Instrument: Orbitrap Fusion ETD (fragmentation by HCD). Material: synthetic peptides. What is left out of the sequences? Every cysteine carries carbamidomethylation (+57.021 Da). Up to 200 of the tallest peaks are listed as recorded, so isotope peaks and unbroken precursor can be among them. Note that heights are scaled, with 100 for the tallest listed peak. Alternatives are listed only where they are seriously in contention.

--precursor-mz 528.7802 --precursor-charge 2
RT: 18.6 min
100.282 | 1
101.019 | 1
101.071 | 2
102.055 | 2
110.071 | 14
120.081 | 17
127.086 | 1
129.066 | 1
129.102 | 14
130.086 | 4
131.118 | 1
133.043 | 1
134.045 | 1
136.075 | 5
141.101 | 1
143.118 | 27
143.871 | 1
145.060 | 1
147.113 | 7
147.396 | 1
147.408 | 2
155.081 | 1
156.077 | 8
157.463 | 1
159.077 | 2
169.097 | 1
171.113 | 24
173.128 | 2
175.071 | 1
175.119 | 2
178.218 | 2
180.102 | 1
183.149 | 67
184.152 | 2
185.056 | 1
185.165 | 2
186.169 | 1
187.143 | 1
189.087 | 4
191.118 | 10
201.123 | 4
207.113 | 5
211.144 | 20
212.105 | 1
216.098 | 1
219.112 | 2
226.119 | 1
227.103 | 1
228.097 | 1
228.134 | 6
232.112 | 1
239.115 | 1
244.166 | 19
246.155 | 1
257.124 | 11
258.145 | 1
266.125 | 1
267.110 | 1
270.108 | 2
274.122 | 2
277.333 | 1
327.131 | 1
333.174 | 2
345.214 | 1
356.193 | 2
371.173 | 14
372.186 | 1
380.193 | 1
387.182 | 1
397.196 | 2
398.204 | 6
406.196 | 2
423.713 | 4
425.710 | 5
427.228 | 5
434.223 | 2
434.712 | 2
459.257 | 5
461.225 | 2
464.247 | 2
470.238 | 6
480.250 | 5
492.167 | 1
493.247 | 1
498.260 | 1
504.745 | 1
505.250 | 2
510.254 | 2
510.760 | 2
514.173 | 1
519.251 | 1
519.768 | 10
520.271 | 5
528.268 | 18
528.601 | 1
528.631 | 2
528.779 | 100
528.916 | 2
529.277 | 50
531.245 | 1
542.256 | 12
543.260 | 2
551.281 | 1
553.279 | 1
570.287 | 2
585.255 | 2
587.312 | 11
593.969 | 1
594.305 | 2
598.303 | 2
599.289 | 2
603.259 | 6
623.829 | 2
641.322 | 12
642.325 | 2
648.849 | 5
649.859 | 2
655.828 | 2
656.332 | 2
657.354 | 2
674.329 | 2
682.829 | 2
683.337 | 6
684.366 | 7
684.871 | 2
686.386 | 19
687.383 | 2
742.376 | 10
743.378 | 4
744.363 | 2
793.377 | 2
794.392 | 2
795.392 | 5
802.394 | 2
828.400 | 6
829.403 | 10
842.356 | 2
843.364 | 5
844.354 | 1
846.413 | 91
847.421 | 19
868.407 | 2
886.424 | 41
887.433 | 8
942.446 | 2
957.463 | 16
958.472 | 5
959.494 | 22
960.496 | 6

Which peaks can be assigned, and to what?
- Imm-Q, 101.071
- y1-H2O, 129.102
- y1-NH3, 130.086
- Imm-C(cam), 133.043
- y1, 147.113
- a2, 183.149
- a2 13C, 184.152
- b2, 211.144
- internal NT, 216.098
- internal VQ, 228.134
- y2, 244.166
- internal IC, 274.122
- y3, 345.214
- b3, 371.173
- y7(2+), 423.713
- y4, 459.257
- b4, 470.238
- y8(2+), 480.250
- parent-H2O(2+), 519.768
- parent-H2O(2+) 13C, 520.271
- parent(2+), 528.779
- parent(2+) 13C, 529.277
- y5-NH3, 570.287
- y5, 587.312
- b5, 598.303
- y6, 686.386
- y6 13C, 687.383
- b7-H2O, 795.392
- y7-H2O, 828.400
- y7, 846.413
- y7 13C, 847.421
- y8, 959.494
- y8 13C, 960.496

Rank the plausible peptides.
{"PICVQNTPK": "near certain, 99%"}

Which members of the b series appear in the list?
b2, b3, b4 and b5.

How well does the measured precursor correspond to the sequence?
The deviation from the calculated m/z of 528.7790 is +2.3 ppm.

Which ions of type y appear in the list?
y1, y2, y3, y4, y5, y6, y7 and y8.

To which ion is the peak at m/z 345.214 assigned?
That peak, m/z 345.214, is y3: the last 3 residues (TPK), charge 1+.